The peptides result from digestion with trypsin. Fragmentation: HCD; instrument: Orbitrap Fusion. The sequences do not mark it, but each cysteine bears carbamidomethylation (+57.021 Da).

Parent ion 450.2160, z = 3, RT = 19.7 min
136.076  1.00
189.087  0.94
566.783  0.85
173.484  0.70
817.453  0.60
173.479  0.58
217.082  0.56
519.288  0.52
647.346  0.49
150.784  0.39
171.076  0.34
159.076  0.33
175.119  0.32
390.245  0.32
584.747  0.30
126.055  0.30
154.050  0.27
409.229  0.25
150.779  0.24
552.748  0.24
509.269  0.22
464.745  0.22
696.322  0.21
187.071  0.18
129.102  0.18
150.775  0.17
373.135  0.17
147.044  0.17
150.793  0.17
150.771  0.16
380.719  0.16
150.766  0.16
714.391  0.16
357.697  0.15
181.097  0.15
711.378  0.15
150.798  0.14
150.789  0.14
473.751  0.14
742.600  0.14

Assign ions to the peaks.
ion	m/z
y1+ +R	175.119
y3+ +SK	390.245
y4+ +E	519.288
y5+ +Q	647.346
y6++ +L	380.719
y7+ +G	817.453
y7++	409.229
y8++ +E	473.751
y9++ +A	509.269
y10++ +D	566.783
b2+ +SE	217.082
y8-H2O++	464.745
a2+	189.087
DA-CO internal	159.076
DA internal	187.071
DAEG internal	373.135

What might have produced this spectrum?
1) SEDAEGLQESKR 0.99

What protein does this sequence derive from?
palmitoyl-protein hydrolase (CHLRE_03g164350v5, A0A2K3DWL6), residues 84 to 95.

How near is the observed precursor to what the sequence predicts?
Theoretical m/z = 450.2162, thus error = -0.3 ppm.

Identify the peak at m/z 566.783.
m/z 566.783 is y10++: the last 10 residues (DAEGLQESKR), charge 2+.

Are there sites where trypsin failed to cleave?
The count is 1, after K11.